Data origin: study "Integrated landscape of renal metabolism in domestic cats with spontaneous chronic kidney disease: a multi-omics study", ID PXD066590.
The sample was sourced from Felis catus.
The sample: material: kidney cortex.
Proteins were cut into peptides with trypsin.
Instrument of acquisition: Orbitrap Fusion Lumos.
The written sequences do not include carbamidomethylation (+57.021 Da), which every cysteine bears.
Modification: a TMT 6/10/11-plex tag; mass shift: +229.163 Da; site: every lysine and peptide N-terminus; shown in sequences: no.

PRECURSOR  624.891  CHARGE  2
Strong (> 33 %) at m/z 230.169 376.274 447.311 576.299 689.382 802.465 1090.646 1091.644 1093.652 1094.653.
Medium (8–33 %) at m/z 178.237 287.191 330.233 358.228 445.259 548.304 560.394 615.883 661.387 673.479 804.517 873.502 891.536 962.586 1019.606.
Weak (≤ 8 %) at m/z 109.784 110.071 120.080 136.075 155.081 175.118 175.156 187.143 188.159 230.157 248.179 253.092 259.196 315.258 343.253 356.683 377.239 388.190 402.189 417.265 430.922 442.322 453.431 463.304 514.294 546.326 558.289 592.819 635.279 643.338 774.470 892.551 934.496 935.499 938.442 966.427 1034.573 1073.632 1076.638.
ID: GASMLLAK
How sure: firm, 99%
Explained intensity: 53%; Bonds covered: 7 of 7; Neutral mass: 1247.767 Da; Cleavage: one end was not made by the enzyme; Order not fixed by the main ion series: none
Ions assigned: 689.382 b5, 230.169 cleaved tag, 802.465 b6, 376.274 y1, 576.299 b4, 447.311 y2, 560.394 y3, 873.502 b7, 673.479 y4, 445.259 b3, 358.228 b2, 548.304 a4, 330.233 a2, 615.883 p-H2O(2+), 661.387 a5, 962.586 y7, 804.517 y5, 287.191 b1, 774.470 a6, 259.196 a1, 417.265 a3, 558.289 b4-H2O